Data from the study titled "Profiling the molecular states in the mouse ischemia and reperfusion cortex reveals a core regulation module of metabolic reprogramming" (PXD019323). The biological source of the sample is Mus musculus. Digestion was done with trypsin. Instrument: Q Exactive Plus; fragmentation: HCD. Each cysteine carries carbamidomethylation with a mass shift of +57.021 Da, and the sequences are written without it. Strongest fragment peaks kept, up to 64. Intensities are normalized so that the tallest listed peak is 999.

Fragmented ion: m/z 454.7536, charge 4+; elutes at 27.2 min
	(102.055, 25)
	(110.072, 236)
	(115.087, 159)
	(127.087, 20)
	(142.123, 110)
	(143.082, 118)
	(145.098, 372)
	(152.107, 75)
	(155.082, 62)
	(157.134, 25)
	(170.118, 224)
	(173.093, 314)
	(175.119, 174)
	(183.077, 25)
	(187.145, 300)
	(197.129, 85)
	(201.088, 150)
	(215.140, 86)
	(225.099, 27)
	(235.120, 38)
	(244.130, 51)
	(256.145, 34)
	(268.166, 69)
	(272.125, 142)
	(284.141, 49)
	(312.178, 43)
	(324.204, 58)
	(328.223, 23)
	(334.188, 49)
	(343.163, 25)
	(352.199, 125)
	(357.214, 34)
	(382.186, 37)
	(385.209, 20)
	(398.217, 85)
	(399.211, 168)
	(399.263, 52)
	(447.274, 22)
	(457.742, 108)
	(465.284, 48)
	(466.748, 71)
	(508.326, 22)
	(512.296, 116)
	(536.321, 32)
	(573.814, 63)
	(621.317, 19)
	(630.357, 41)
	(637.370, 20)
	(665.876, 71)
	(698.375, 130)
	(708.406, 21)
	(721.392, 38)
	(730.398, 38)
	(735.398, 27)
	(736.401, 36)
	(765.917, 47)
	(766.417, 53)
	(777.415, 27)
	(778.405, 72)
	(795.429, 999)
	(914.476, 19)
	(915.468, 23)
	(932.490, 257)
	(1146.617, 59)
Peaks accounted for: 175.12 = y1 +R | 312.18 = y2 +H | 399.21 = y3 +S | 512.30 = y4 +I | 698.38 = y5 +W | 795.43 = y6 +P | 398.22 = y6²⁺ | 932.49 = y7 +H | 466.75 = y7²⁺ | 1146.62 = y8 +K(hib) | 573.81 = y8²⁺ | 630.36 = y9²⁺ +L | 665.88 = y10²⁺ +A | 730.40 = y11²⁺ +E | 765.92 = y12²⁺ +A | 215.14 = b2 +IT | 357.21 = b4 +AA | 382.19 = y3-NH3 | 777.42 = y6-H2O | 778.41 = y6-NH3 | 914.48 = y7-H2O | 915.47 = y7-NH3 | 457.74 = y7-H2O²⁺ | 721.39 = y11-H2O²⁺ | 197.13 = b2-H2O | 268.17 = b3-H2O | 187.15 = a2 | 115.09 = AA-CO internal | 143.08 = AA internal | 145.10 = TA-CO internal | 155.08 = TA-H2O internal | 173.09 = TA internal | 183.08 = AE-H2O internal | 201.09 = AE internal | 225.10 = SH internal | 235.12 = HP internal | 244.13 = TAA internal | 256.15 = PW-CO internal | 272.13 = AAE internal | 284.14 = PW internal | 324.20 = K(hib)H-CO internal | 328.22 = LK(hib) internal | 343.16 = AAEA internal | 352.20 = K(hib)H internal | 385.21 = AEAL internal | 399.26 = ALK(hib) internal | 465.28 = LK(hib)H internal | 536.32 = ALK(hib)H internal | 621.32 = PWISH internal | 102.06 = E immonium | 110.07 = H immonium | 766.42 = y12²⁺ isotope
Proposed peptide: ITAAEALK(hib)HPWISHR
Assignment confidence: 90%
Modifications: hydroxyisobutyrylation on K8
Molecular formula: C83H130N24O22
Mass error: +3.4 ppm
Bond coverage: 13 of 14
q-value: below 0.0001
Source protein: Calcium/calmodulin-dependent protein kinase type II subunit alpha (Camk2a, P11798)
Species: Mus musculus
Residues the ladder does not order: I1-T2